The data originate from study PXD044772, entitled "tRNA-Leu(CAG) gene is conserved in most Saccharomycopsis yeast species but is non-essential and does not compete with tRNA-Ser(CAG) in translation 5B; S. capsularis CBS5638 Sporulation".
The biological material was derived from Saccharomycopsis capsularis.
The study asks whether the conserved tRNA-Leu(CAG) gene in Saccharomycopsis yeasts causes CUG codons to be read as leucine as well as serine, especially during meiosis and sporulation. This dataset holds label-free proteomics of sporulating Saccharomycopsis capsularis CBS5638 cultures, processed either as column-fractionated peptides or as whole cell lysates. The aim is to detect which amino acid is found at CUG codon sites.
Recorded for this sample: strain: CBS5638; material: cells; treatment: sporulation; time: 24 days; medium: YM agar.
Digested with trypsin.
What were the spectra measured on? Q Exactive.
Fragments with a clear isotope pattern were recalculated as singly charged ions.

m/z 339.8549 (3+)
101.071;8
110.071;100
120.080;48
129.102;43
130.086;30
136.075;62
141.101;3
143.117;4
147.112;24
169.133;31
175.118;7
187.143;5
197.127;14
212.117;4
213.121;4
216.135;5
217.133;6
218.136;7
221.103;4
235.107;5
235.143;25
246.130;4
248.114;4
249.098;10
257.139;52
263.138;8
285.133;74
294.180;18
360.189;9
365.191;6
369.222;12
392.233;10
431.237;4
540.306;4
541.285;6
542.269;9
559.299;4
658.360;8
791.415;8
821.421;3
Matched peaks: imm(H) (110.07), HF internal (285.13), imm(Y) (136.08), HF-CO internal (257.14), imm(F) (120.08), y1-H2O (129.10), a2 (169.13), y1-NH3 (130.09), VY-CO internal (235.14), y1 (147.11), y2 (294.18), b2 (197.13), b3 (360.19), y4-NH3 (542.27), y5 (658.36), imm(Q) (101.07), VY internal (263.14), y4-H2O (541.29), VQH internal (365.19), y3 (431.24), y4 (559.30), y6 (821.42)
Peptide matches: {"PVYVQHFK": "confident"}
PTMs: none | Error: -1.5 ppm | Bond coverage: 6 of 7 | Stretches of unproven order: P1-V2